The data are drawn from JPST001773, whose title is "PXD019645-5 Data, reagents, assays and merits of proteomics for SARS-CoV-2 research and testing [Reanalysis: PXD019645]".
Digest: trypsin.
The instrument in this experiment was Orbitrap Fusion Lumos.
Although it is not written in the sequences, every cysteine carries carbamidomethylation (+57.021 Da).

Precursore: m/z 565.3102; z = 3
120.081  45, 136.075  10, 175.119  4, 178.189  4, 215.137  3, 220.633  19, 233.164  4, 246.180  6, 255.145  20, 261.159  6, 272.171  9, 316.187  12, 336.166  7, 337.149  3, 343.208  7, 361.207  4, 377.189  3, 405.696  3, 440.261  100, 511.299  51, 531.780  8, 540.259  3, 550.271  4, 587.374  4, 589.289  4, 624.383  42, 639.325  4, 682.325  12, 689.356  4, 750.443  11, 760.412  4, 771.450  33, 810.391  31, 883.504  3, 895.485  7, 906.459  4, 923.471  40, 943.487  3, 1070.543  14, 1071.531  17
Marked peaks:
y1: 175.12
y2: 272.17
y3: 343.21
y4: 440.26
y4^2: 220.63
y5: 511.30
y6: 624.38
y7: 771.45
b5: 540.26
b6: 639.33
b7^2: 377.19
b8: 810.39
b8^2: 405.70
b9: 923.47
b10: 1070.54
b15^2: 760.41
y2-NH3: 255.15
b9-NH3: 906.46
int LF-CO: 233.16
int LF: 261.16
Imm-F: 120.08
Imm-Y: 136.08
Call: YPHAAVNGLFLAPAPR
Est. probability: 0.99
Other candidates: -
PTMs: none
Bond coverage: 11 of 15
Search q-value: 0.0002
Precursor neutral mass: 1692.909 Da